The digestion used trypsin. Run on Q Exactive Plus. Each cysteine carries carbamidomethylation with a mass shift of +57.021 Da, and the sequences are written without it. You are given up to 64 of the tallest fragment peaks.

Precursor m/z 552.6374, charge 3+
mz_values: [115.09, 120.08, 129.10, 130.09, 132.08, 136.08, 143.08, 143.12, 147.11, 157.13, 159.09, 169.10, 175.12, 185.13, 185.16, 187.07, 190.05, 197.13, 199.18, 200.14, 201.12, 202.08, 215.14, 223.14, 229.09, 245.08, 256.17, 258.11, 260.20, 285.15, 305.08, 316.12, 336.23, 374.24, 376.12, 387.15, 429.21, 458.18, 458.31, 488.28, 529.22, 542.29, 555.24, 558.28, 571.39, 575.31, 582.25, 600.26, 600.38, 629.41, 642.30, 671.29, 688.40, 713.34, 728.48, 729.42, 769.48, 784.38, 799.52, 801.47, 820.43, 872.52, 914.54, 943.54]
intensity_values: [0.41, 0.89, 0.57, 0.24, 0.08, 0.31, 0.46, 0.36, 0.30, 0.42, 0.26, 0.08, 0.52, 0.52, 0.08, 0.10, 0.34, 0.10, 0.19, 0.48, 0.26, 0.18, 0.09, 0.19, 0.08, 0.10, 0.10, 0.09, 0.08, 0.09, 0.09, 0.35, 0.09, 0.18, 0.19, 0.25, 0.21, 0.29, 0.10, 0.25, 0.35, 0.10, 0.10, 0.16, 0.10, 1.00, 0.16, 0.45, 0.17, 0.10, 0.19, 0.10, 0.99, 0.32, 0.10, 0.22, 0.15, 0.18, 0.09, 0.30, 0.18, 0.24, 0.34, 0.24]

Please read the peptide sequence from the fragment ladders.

Neutral precursor mass: 1654.890 Da, from m/z 552.6374 at charge 3+.

y ions in order from the C-terminus, measured from water plus a proton (19.018):
y1 147.11: +128.09 = K
y2 260.20: +113.09 = L/I
y3 374.24: +114.04 = N
y4 488.28: +114.04 = N
y5 575.31: +87.03 = S
y6 688.40: +113.09 = L/I
y7 801.47: +113.07 = L/I
y8 872.52: +71.05 = A
How far from the last y ion to MH+? 783.38 = an unassigned stretch

Beginning at a proton (1.007), read the b ions from the N-terminus:
b2 143.08: +142.07 = a mass that would fit A + A
b ion 458.18: +315.10 = an unassigned stretch
b ion 529.22: +71.04 = A
b ion 600.26: +71.04 = A
b ion 713.34: +113.08 = L/I
b ion 784.38: +71.04 = A

These steps get as far as {142.07}{315.10}AALAALLSNNLK, leaving the gaps open. L is written for L/I.

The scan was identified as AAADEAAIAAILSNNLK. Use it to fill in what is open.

The gap of 142.07 is AA, calculated 142.074.
The gap of 315.10 is ADE, calculated 315.107.
Calculated mass 1654.889 Da; observed 1654.890 Da.

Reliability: high, 99%
Assigned peaks:
115.09 → a2
129.10 → y1-H2O
130.09 → y1-NH3
143.08 → b2
147.11 → y1
157.13 → int(AI-CO)
185.13 → int(AI)
187.07 → int(AD)
201.12 → int(LS)
202.08 → int(SN)
229.09 → int(NN)
245.08 → int(DE)
256.17 → int(AAI)
258.11 → int(AAD)
260.20 → y2
374.24 → y3
387.15 → int(AADE)
429.21 → int(LSNN)
458.18 → b5
488.28 → y4
529.22 → b6
558.28 → y5-NH3
575.31 → y5
582.25 → b7-H2O
600.26 → b7
688.40 → y6
713.34 → b8
784.38 → b9
801.47 → y7
872.52 → y8